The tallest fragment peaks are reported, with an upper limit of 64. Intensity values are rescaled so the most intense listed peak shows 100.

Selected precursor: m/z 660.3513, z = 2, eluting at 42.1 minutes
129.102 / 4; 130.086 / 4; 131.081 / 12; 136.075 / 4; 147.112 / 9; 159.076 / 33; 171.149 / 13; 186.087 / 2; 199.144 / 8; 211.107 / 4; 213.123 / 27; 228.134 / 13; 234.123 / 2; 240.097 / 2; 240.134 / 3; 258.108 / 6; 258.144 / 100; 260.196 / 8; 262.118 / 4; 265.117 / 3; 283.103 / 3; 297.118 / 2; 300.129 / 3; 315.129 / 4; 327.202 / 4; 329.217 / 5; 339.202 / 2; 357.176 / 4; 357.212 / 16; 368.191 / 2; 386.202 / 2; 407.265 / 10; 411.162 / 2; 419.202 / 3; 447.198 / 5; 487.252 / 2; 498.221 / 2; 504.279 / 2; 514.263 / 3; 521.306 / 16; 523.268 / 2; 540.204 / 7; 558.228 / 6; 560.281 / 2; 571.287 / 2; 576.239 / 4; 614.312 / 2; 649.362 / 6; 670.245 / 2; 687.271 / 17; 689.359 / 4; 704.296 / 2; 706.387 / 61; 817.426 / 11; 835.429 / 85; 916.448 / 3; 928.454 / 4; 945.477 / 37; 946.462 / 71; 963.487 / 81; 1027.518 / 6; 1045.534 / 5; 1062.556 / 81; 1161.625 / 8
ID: SAVVQEGQNFLK
Est. probability: 99%
Formula: C58H94N16O19
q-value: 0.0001
Protein match: 1-pyrroline-5-carboxylate dehydrogenase (rocA, P63939)
Position in protein: 270-281
Protein's organism: Staphylococcus aureus
Measured neutral mass: 1318.688 Da
Order not fixed by the main ion series: S1-A2
Peak labels: 147.112 y1; 260.196 y2; 407.265 y3; 521.306 y4; 649.362 y5; 706.387 y6; 835.429 y7; 963.487 y8; 1062.556 y9; 1161.625 y10; 159.076 b2; 258.144 b3; 357.212 b4; 614.312 b6; 129.102 y1-H2O; 130.086 y1-NH3; 504.279 y4-NH3; 689.359 y6-NH3; 817.426 y7-H2O; 945.477 y8-H2O; 946.462 y8-NH3; 1045.534 y9-NH3; 523.268 y9-NH3 2+; 240.134 b3-H2O; 339.202 b4-H2O; 131.081 a2; 329.217 a4; 171.149 int(VV-CO); 186.087 int(GQ); 199.144 int(VV); 228.134 int(VQ); 234.123 int(NF-CO); 240.097 int(QE-H2O); 258.108 int(QE); 262.118 int(NF); 297.118 int(QEG-H2O); 300.129 int(GQN); 315.129 int(QEG); 327.202 int(VVQ); 357.176 int(VQE); 447.198 int(GQNF)

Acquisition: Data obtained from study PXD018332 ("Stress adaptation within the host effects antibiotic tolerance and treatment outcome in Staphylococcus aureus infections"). This one is from Staphylococcus aureus. Experimental condition: extract: insoluble protein fraction, trypsin digest. Digestion: trypsin. The measurements were made on Q Exactive.